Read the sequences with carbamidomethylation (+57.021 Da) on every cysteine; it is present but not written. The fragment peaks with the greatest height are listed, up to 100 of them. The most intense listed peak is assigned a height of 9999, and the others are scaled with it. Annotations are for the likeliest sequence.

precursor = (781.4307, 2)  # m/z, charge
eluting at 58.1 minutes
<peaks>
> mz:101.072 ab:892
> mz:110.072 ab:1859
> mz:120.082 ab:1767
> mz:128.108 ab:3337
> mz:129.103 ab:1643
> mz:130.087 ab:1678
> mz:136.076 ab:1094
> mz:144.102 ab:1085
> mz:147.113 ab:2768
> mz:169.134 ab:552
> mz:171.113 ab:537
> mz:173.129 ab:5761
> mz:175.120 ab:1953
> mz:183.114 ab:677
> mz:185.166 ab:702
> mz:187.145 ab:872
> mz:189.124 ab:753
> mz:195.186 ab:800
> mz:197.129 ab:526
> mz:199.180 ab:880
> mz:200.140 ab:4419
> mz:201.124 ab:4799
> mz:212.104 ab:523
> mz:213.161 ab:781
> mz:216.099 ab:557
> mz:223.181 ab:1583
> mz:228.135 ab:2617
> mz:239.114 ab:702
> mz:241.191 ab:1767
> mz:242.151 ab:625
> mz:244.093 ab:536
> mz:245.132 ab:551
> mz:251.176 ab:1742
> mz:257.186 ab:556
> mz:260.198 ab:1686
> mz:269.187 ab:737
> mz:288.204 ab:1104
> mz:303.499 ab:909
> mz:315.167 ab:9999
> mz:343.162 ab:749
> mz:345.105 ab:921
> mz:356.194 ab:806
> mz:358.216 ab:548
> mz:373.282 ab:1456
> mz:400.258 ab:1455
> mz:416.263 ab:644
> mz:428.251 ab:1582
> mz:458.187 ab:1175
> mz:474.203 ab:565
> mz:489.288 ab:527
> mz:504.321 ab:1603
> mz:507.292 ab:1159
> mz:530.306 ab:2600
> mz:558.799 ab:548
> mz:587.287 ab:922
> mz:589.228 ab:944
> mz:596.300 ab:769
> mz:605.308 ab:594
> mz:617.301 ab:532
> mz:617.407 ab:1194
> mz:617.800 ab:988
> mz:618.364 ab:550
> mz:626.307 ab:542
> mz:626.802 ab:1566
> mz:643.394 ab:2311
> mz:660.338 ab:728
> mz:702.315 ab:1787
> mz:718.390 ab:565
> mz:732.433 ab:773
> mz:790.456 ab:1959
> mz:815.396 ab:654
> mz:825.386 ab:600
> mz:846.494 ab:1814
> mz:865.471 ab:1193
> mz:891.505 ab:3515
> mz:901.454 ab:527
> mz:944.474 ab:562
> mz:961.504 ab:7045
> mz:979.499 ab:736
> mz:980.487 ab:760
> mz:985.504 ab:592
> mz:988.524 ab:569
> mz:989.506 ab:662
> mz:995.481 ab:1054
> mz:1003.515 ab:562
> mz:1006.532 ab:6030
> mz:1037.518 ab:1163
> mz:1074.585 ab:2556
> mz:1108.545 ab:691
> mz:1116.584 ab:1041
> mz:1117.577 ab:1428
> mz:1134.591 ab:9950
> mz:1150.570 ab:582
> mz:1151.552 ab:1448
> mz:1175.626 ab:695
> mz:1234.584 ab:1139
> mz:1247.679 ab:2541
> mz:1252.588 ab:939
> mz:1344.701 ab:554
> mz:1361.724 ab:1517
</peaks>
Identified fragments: 175.120 [y1], 288.204 [y2], 416.263 [y3], 530.306 [y4], 643.394 [y5], 790.456 [y6], 891.505 [y7], 1006.532 [y8], 1134.591 [y9], 1247.679 [y10], 1361.724 [y11], 201.124 [b2], 315.167 [b3], 428.251 [b4], 988.524 [y8-H2O], 989.506 [y8-NH3], 1116.584 [y9-H2O], 558.799 [y9-H2O++], 1344.701 [y11-NH3], 183.114 [b2-H2O], 173.129 [a2], 400.258 [a4], 200.140 [IN-CO internal], 216.099 [QD-CO internal], 228.135 [IN internal], 242.151 [IQ internal], 244.093 [QD internal], 356.194 [NIQ internal], 101.072 [Q immonium], 120.082 [F immonium]
Best hit: SINIQDTFLNQLR [90%]
PTMs: none | Elemental formula: C68H112N20O22 | Theoretical neutral mass: 1560.8260 Da | Mass error: +13.3 ppm | Bonds covered: 11 of 12 | Observed mass: 1560.847 Da

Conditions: This one is from Cohnella sp. Culture supernatants in LDS buffer, short NuPAGE run, in-gel trypsin digestion; nanoLC C18 110 min gradient on Q Exactive HF-X, positive DDA HCD; MaxQuant LFQ. Sample conditions: strain: 56 VKM B-36720; genome: JAZDQE000000000; material: culture supernatant (secretome); extract: in-gel tryptic digest. The peptides result from digestion with trypsin. Fragmentation used: HCD.